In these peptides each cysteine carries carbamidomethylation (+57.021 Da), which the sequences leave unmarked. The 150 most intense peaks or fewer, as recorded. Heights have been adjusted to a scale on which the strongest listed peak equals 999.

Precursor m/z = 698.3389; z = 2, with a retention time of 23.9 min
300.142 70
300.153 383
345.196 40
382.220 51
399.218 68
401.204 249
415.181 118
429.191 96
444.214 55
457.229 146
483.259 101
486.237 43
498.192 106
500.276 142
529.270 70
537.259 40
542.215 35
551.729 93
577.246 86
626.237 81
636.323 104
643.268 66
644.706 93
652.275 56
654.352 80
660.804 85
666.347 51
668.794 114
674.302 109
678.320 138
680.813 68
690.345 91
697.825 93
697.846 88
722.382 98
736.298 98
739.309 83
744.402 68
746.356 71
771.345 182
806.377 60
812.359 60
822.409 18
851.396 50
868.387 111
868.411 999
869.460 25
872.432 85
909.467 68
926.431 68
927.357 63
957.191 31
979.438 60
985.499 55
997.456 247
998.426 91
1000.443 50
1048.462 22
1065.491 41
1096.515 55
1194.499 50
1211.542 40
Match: ADLVEPPPEDDAK
Confidence: secure
Monoisotopic mass: 1394.6565 Da; Precursor error: +4.8 ppm; Intensity explained: 39%; Protein match: Uncharacterized protein (CCNA_00729, A0A0H3C7N4); Protein's organism: Caulobacter vibrioides; Neutral mass: 1394.663 Da
Peak assignments: y5 (577.246); y6 (674.302); y7 (771.345); y8 (868.411); y9 (997.456); y10 (1096.515); b3 (300.153); b4 (399.218); b7 (722.382); y9-H2O (979.438); int. DLVE (457.229)

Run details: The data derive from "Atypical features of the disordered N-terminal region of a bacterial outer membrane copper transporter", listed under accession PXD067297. Species: Caulobacter vibrioides NA1000. The sample: strain: NA1000; medium: PYE. The peptides result from digestion with trypsin. The instrument was timsTOF Pro.